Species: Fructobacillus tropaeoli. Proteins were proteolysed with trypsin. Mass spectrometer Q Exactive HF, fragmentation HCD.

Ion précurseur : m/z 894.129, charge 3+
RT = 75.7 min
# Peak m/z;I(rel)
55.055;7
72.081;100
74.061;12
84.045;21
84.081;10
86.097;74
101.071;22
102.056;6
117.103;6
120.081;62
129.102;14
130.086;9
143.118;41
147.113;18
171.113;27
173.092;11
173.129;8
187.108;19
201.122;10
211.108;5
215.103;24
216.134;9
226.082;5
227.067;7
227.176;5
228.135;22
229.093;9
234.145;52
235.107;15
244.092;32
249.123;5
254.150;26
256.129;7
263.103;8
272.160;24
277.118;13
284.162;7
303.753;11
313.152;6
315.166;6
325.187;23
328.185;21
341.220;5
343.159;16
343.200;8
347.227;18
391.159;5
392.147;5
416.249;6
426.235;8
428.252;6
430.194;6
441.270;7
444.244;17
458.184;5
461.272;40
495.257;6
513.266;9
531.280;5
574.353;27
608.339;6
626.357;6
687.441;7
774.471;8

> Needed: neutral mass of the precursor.
The m/z less the proton mass (1.00728), all multiplied by 3, is 2679.365 Da.

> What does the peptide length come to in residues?
The peptide is 25 residues long.

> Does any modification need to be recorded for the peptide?
No modifications to list.

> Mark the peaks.
72.08	Imm-V
86.10	Imm-L/I
120.08	Imm-F
234.15	y2
143.12	a2
461.27	y4
244.09	int(QD)
574.35	y5
171.11	b2
254.15	b3-H2O
215.10	int(DV)
272.16	b3
325.19	b4-H2O
101.07	Imm-Q
228.14	int(LN)
328.19	int(LDV)
84.05	Imm-E-H2O
187.11	int(DV-CO)
347.23	y3
147.11	y1
444.24	b5
343.16	int(DVQ)
235.11	int(DF-CO)
129.10	y1-H2O
277.12	int(FE)
74.06	y1++
173.09	int(TA)
84.08	Imm-K-NH3
201.12	int(SL)
229.09	int(NN)
216.13	y2-H2O
130.09	y1-NH3
513.27	b6-H2O
343.20	b4
263.10	int(DF)
774.47	y7
173.13	int(SL-CO)
426.24	b5-H2O
687.44	y6
102.06	Imm-E
416.25	a5
626.36	b7-H2O
315.17	int(SLN)
430.19	int(NSLD)
428.25	int(SLLN)
341.22	int(LLN)
249.12	int(FE-CO)
531.28	b6
391.16	int(QDF)
392.15	int(DFE)
227.18	int(LL)

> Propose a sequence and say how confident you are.
GITATSLNNSLDVQDFETSLLNLSK
How sure: very strong, 99%